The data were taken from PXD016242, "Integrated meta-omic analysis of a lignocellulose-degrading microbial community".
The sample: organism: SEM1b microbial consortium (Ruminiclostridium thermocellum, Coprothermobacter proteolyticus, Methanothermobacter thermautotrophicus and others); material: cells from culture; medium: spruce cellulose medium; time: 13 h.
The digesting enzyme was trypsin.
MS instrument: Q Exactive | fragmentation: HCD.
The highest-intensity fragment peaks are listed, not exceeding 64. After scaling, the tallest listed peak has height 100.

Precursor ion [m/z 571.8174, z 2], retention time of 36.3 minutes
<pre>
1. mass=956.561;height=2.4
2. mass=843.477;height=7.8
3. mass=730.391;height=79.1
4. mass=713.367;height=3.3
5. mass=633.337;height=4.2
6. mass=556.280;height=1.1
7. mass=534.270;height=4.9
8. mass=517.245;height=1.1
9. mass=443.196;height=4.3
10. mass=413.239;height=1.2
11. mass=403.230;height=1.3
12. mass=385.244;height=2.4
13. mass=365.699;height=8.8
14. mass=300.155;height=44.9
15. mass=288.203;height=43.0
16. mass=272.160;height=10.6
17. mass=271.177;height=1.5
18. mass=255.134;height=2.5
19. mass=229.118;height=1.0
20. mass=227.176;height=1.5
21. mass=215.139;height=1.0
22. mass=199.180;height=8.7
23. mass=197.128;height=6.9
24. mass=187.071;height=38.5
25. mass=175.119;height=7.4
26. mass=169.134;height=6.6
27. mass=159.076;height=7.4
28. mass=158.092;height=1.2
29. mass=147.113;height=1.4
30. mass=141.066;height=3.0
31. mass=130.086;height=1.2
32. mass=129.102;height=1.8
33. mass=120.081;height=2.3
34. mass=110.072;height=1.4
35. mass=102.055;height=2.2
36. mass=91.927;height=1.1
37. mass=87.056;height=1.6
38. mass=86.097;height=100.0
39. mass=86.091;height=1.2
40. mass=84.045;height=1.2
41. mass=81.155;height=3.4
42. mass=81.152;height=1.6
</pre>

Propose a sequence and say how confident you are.
GEIIPVMDLR (secure, 99%)

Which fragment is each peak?
immonium E-H2O 84.045; immonium L/I 86.097; immonium E 102.055; y1-NH3 158.092; a2 159.076; internal PV-CO 169.134; y1 175.119; b2 187.071; internal PV 197.128; internal II-CO 199.180; internal II 227.176; internal DL 229.118; y2-NH3 271.177; a3 272.160; y2 288.203; b3 300.155; y6(2+) 365.699; a4 385.244; y3 403.230; b4 413.239; internal PVMD 443.196; y4-NH3 517.245; y4 534.270; internal PVMDL 556.280; y5 633.337; y6-NH3 713.367; y6 730.391; y7 843.477; y8 956.561